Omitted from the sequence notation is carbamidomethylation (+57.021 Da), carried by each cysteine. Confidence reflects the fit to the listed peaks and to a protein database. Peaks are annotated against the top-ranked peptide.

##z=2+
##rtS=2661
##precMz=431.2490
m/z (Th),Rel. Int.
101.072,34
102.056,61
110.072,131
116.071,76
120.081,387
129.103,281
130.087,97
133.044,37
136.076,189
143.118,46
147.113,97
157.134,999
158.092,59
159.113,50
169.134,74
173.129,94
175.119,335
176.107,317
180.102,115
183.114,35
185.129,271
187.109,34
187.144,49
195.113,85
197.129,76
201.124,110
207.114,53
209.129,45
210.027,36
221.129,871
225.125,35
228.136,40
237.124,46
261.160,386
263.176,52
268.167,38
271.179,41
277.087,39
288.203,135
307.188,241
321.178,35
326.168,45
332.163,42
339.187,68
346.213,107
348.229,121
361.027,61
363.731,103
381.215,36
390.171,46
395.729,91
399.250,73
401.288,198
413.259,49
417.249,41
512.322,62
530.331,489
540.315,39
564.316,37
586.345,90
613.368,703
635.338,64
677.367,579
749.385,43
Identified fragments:
y1 +R 175.119
y2 +L 288.203
y3 +L 401.288
y4 +E 530.331
y5 +M[+15.9949] 677.367
y5^2+ 339.187
y6^2+ +L 395.729
b2 +AL 185.129
b3 +M[+15.9949] 332.163
y1-NH3 158.092
y2-NH3 271.179
y4-H2O 512.322
y5-CH4SO 613.368
y5-CH4SO^2+ 307.188
y6-CH4SO^2+ 363.731
b3-CH4SO 268.167
a2 157.134
parent-CH4SO^2+ 399.250
internal-LM[+15.9949]E 390.171
imm E 102.056
Sequence: ALM[+15.9949]ELLR, probability 99%
Modifications: oxidation on M3 | Molecular formula: C37H68N10O11S | Monoisotopic mass: 860.4790 Da | Precursor error: +5.2 ppm | Cleavages seen: 6 of 6 | Protein: Angiomotin (AMOT, Q4VCS5) | Species: Homo sapiens | Termini: one end was not made by the enzyme

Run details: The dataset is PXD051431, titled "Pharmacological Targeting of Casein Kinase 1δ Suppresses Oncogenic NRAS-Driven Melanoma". Source organism: Homo sapiens. Conditions of this sample: strain: SK-MEL-103; material: cells; treatment: bait: empty vector (FLAG-S); extract: tandem affinity purification (anti-FLAG then S-protein). The proteins were cleaved with trypsin. Fragmentation by HCD; spectra measured on Q Exactive.